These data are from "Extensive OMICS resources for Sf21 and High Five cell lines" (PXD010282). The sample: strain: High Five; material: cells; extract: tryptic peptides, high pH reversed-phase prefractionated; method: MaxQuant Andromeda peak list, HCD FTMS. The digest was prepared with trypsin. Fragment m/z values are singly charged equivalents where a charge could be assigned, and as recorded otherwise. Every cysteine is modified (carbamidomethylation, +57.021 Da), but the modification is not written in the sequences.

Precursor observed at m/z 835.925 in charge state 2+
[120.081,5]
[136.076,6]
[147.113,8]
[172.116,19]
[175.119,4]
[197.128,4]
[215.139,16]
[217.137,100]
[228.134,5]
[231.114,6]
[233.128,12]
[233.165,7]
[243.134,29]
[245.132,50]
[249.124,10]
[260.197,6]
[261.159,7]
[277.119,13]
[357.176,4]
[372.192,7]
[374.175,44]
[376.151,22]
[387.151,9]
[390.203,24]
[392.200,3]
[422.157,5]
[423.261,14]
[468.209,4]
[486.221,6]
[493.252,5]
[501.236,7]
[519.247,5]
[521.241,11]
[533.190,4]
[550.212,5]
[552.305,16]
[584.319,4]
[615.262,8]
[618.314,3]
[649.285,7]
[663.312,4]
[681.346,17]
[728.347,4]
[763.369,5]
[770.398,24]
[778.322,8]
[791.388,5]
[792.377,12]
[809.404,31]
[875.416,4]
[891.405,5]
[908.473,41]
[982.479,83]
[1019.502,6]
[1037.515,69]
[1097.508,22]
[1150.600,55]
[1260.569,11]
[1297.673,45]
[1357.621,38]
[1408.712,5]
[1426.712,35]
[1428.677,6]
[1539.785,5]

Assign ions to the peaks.
  147.113 y1 +K
  260.197 y2 +I
  423.261 y3 +Y
  552.305 y4 +E
  681.346 y5 +E
  809.404 y6 +Q
  908.473 y7 +V
  1037.515 y8 +E
  1150.600 y9 +L
  1297.673 y10 +F
  1426.712 y11 +E
  1539.785 y12 +L
  770.398 y12²⁺
  245.132 b2 +ML
  374.175 b3 +E
  521.241 b4 +F
  763.369 b6 +LE
  791.388 y6-H2O
  792.377 y6-NH3
  1019.502 y8-H2O
  1408.712 y11-H2O
  217.137 a2
  493.252 a4
  215.139 internal-LE-CO
  228.134 internal-VQ
  233.165 internal-FL-CO
  243.134 internal-LE
  249.124 internal-EF-CO
  261.159 internal-FL
  277.119 internal-EF
  357.176 internal-EVQ
  372.192 internal-LEF-H2O
  387.151 internal-QEE
  390.203 internal-LEF
  422.157 internal-EEY
  486.221 internal-EVQE
  519.247 internal-EFLE
  550.212 internal-QEEY
  120.081 F immonium
  136.076 Y immonium

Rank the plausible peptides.
MLEFLEVQEEYIK (0.90)